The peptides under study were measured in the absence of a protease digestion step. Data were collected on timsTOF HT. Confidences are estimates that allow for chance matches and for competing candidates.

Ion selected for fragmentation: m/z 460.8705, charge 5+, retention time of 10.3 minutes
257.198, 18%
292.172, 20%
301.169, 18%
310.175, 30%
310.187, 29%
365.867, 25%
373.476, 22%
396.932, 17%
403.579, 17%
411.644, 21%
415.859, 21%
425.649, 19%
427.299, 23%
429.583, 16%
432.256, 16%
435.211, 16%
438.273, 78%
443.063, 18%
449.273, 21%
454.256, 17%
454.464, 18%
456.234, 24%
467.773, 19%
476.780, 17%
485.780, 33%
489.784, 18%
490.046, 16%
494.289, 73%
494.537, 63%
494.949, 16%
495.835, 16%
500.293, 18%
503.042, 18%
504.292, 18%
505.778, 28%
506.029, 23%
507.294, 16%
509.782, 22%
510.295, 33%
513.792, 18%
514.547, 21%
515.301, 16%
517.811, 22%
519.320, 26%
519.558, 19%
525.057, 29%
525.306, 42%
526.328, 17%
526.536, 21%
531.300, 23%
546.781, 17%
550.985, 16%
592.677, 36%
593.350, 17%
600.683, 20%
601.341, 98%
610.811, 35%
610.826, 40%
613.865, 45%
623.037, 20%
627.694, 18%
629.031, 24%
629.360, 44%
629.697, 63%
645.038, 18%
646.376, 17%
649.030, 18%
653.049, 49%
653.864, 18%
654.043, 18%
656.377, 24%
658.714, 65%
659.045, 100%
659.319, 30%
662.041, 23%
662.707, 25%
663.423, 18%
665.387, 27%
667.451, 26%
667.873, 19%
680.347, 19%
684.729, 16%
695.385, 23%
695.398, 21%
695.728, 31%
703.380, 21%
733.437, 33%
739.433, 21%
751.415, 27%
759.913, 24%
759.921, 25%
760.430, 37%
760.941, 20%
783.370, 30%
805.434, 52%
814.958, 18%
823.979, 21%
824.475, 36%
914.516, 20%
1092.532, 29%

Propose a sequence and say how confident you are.
1. NLVAQKKLGKKTGEGFYKYK - 0.99

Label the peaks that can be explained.
y4++ at 301.169 | y2 at 310.175 | y3 at 438.273 | y9++ at 546.781 | y4 at 601.341 | y10++ at 610.826 | y17+++ at 658.714 | y17+++ iso1 at 659.045 | y12++ at 703.380 | b14-H2O++ at 739.433 | y13-NH3++ at 751.415 | y13++ at 759.921 | y13++ iso1 at 760.430 | y6 at 805.434 | y14-H2O++ at 814.958 | y14++ at 823.979 | y14++ iso1 at 824.475 | y9 at 1092.532

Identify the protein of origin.
Hydroxyacyl-coenzyme A dehydrogenase, mitochondrial (Hadh, Q61425), residues 295 to 314.

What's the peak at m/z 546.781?
The peak at m/z 546.781 comes from y9++, that is, the last 9 residues (TGEGFYKYK), charge 2+.